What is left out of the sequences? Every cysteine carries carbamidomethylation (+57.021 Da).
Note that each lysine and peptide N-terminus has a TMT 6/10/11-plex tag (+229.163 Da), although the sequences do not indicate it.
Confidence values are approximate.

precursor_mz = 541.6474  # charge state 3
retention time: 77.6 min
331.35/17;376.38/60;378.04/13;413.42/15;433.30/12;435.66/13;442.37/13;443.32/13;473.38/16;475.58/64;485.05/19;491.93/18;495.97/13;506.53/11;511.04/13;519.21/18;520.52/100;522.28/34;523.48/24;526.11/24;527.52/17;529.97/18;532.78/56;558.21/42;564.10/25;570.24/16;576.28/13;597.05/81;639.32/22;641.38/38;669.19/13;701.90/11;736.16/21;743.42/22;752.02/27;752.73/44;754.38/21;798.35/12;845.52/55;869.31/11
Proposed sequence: LQVALAEM(ox)PLHR - 0.98
PTMs: oxidation on M8
Molecular formula: C69[13C]4H124N19[15N]O19S
Monoisotopic mass: 1621.9177 Da
Source protein: Putative GTP-binding protein 6 (GTPBP6, O43824)
Residues: 219-230
Species: Homo sapiens
Explained peaks: 522.28 -> y4, 669.19 -> y5, 798.35 -> y6, 869.31 -> y7, 435.66 -> y7^2+, 491.93 -> y8^2+, 527.52 -> y9^2+, 570.24 -> b3, 641.38 -> b4, 754.38 -> b5, 413.42 -> b6^2+, 443.32 -> a2

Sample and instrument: The sample under study is from Homo sapiens. Experimental condition: run type: fraction series; material: hiPSC-derived pancreatic endocrine cells and adult pancreatic islets (mixed in TMT pool); extract: basic pH reversed-phase peptide fraction. Peptides were generated by digestion with trypsin. Measured on Orbitrap Fusion (CID). Fragments were measured at unit resolution, so match them within 0.5 m/z.